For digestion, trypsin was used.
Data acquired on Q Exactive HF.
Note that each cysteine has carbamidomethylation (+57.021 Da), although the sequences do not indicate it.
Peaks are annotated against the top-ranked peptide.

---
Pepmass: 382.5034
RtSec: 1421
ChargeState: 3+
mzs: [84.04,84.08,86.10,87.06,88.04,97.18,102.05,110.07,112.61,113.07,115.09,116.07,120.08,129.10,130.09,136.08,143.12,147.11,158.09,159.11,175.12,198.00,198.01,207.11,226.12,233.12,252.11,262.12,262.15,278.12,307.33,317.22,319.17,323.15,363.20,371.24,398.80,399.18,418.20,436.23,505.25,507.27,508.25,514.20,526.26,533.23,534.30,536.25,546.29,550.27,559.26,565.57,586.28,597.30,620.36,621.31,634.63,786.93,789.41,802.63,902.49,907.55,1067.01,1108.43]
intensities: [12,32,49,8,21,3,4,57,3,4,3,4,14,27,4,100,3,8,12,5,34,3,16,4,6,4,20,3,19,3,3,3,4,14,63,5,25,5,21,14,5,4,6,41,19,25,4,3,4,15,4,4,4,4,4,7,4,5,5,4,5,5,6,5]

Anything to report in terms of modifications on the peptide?
Nope.

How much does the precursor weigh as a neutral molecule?
(m/z − 1.00728) × 3 = 1144.488 Da.

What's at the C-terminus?
Residue: arginine (R).

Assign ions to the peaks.
y1	175.12
y3	418.20
y4	533.23
b2	252.11
b3	399.18
b4	514.20
y1-NH3	158.09
imm E-H2O	84.04
imm N	87.06
imm D	88.04
imm E	102.05
imm H	110.07
imm F	120.08

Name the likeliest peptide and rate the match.
HNFDVDNER - 99%

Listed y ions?
y1, y3 and y4.

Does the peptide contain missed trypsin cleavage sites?
Missed cleavages: none.